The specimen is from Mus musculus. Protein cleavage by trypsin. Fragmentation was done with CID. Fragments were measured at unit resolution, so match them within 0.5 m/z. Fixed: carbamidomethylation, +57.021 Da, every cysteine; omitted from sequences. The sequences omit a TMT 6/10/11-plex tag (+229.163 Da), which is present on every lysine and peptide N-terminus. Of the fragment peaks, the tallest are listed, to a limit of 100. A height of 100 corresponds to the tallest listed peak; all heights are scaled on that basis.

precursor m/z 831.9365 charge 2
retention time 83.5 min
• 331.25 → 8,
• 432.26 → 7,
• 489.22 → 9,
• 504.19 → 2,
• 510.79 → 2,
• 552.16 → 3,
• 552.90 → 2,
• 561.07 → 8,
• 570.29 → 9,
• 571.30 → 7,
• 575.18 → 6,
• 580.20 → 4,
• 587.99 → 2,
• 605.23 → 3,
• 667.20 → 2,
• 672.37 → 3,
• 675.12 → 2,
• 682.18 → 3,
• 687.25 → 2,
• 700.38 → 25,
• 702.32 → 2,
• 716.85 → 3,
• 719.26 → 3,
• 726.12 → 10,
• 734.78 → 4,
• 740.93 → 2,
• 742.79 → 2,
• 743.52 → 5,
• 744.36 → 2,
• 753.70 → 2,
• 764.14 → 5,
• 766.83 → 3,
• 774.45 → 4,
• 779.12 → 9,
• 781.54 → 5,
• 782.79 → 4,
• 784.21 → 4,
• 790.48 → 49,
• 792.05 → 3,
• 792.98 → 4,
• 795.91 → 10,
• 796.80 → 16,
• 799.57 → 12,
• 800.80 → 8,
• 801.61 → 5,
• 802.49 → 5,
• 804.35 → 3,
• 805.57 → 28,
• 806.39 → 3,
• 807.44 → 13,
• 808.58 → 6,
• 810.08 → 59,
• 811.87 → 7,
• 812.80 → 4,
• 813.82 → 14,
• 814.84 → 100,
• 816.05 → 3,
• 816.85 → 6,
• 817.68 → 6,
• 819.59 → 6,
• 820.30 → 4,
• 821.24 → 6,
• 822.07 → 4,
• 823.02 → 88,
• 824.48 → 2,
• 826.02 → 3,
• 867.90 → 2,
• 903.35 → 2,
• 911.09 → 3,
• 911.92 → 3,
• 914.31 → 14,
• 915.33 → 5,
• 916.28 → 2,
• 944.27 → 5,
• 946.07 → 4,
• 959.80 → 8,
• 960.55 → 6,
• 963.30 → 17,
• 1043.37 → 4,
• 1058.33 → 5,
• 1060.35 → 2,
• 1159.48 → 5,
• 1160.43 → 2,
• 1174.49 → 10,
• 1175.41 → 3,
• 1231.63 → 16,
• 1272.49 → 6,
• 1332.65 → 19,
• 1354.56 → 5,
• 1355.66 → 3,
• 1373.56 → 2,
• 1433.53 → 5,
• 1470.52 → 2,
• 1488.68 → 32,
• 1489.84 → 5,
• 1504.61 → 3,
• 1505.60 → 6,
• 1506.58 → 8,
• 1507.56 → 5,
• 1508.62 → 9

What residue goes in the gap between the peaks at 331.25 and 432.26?
The interval measures 101.01 and matches threonine (T), residue mass 101.05.

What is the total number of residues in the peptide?
It has 13 residues.

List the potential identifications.
TTGPNPFNTLTDR
P(correct): 0.99

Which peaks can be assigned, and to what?
823.02  precursor-H2O(2+)
1488.68  b12
700.38  b5
1332.65  y12
963.30  y8
1231.63  y11
1174.49  y10
489.22  b3
331.25  b1
432.26  b2
1159.48  b9
1489.84  b12+i
1175.41  y10+i
719.26  y6
672.37  a5
605.23  y5
504.19  y4
702.32  y6-NH3
1160.43  b9+i

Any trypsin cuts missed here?
No.